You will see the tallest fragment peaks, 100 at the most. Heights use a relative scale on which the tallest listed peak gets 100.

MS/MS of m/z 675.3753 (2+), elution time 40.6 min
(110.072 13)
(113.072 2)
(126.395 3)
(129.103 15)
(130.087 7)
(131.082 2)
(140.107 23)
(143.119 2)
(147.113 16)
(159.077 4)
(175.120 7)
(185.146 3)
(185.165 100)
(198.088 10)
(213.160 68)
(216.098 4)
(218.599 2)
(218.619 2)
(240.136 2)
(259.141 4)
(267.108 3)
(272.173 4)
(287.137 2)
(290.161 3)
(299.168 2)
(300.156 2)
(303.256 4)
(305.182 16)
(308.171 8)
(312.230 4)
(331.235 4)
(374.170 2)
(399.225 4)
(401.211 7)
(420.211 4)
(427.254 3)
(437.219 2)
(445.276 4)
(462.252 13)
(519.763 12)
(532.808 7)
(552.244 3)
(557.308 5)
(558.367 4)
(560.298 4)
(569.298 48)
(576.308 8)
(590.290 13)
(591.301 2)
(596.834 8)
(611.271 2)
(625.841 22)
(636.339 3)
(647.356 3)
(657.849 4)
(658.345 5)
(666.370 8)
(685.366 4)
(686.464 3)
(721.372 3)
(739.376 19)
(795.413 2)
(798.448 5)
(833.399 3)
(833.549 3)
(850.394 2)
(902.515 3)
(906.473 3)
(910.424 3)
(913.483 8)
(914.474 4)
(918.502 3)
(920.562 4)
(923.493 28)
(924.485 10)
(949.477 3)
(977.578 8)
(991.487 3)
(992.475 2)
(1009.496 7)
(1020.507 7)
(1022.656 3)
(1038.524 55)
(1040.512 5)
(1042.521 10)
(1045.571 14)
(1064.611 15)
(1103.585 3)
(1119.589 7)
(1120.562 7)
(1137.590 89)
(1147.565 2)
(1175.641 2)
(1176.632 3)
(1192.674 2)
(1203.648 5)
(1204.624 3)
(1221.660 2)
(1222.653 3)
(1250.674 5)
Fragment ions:
* 147.113 = y1
* 305.182 = y3
* 420.211 = y4
* 576.308 = y5
* 739.376 = y6
* 923.493 = y7
* 462.252 = y7++
* 1038.524 = y8
* 519.763 = y8++
* 1137.590 = y9
* 569.298 = y9++
* 1250.674 = y10
* 625.841 = y10++
* 213.160 = b2
* 312.230 = b3
* 427.254 = b4
* 1045.571 = b8
* 1203.648 = b10
* 129.103 = y1-H2O
* 130.087 = y1-NH3
* 721.372 = y6-H2O
* 906.473 = y7-NH3
* 1020.507 = y8-H2O
* 1119.589 = y9-H2O
* 1120.562 = y9-NH3
* 560.298 = y9-H2O++
* 185.165 = a2
* 1175.641 = a10
* 666.370 = prec-H2O++
* 131.082 = int GT-CO
* 159.077 = int GT
* 300.156 = int DK[+56.0262]
* 399.225 = int VDK[+56.0262]
Peptide: VIVDK[+56.0262]YRDGTK
Match probability: 0.90
Monoisotopic mass: 1348.7351 Da
Intensity explained: 66%
Residues whose order the peaks leave open: G9-T10

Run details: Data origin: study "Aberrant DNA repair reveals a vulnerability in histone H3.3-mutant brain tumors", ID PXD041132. Organism: Homo sapiens. Recorded for this sample: strain: U2OS; material: cells (histone gel bands from total extract). Enzyme: trypsin. MS/MS on Q Exactive HF, fragmentation by HCD.